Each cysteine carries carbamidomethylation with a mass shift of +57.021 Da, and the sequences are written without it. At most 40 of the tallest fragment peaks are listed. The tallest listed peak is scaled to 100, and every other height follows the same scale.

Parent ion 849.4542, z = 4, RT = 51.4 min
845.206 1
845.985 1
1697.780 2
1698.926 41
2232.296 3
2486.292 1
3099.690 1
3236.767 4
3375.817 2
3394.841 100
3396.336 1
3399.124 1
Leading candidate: ASHDSAKPPGSEPILFRQPTAGLQFQQVFLK
Reliability: 60%
Also possible: none close
Precursor neutral mass: 3393.788 Da
Matched peaks:
845.206	precursor-NH3++++
2486.292	b24
3099.690	y28
3236.767	y29

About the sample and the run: The sample material stems from Arabidopsis thaliana. Recorded for this sample: material: seedlings; time: 10 days; extract: anti-GFP immunoprecipitation. enzyme=trypsin. For these measurements the instrument was timsTOF Pro and fragmentation was done by CID.